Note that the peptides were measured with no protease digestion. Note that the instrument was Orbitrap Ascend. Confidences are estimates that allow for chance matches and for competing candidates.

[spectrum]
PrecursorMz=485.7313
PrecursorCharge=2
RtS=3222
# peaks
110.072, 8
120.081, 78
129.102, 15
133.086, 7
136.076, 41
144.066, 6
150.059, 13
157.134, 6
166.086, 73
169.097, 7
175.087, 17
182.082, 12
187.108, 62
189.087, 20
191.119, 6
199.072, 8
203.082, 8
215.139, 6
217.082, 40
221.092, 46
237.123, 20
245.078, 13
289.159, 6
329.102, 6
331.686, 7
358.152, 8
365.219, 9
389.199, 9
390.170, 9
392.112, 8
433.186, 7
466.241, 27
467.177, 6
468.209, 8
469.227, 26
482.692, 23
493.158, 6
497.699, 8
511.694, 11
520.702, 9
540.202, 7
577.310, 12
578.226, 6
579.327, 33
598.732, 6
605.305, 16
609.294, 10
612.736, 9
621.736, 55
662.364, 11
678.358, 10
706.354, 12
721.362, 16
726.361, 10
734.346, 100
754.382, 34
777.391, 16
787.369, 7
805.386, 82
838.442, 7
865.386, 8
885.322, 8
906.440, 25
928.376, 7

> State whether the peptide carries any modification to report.
Yes. To be listed: oxidation on M3.

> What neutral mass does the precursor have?
The neutral mass is 969.448 Da, from (m/z − 1.00728) × 2.

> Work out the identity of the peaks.
| m/z | ion |
|---|---|
| 166.086 | y1+ |
| 237.123 | y2+ |
| 365.219 | y3+ |
| 754.382 | y6+ |
| 217.082 | b2+ |
| 493.158 | b4+ |
| 734.346 | b6+ |
| 805.386 | b7+ |
| 199.072 | b2-H2O+ |
| 787.369 | b7-H2O+ |
| 189.087 | a2+ |
| 390.170 | int M[Oxidation]EL |
| 120.081 | immonium F |

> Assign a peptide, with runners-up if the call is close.
SEM[Oxidation]ELKAF
Estimated probability: 99%

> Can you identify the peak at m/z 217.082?
The ion at m/z 217.082 is b2+, corresponding to the first 2 residues (SE), charge 1+.

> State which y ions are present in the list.
y1, y2, y3 and y6.